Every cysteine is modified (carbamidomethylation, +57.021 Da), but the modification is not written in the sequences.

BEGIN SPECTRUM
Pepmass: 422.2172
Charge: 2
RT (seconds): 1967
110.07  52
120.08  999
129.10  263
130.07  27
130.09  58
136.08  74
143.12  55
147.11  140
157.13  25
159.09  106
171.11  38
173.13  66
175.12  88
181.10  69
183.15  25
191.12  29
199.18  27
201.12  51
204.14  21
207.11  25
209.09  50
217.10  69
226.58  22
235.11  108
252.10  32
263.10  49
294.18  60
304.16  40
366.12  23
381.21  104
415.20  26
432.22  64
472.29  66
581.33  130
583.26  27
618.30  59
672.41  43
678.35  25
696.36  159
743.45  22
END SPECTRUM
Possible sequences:
1. FDSLSFK, probability 99%
Modified residues: none
Calculated monoisotopic mass: 842.4174 Da
Cleavages seen: 5 of 6
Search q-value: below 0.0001
Residues whose order the peaks leave open: S3-L4
Matched peaks: 120.08 imm(F), 129.10 y1-H2O+, 696.36 y6+, 147.11 y1+, 581.33 y5+, 235.11 a2+, 381.21 y3+, 173.13 int(SL-CO), 294.18 y2+, 130.09 y1-NH3+, 201.12 int(SL), 263.10 b2+, 678.35 y6-H2O+

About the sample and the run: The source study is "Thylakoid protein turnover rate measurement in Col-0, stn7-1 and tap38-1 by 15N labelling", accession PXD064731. The sample was obtained from Arabidopsis thaliana. Sample conditions: strain: Col-0; genotype: wild type; treatment: 15N metabolic labelling. The digesting enzyme was trypsin. Note that the data were acquired on Orbitrap Exploris 240 with HCD fragmentation.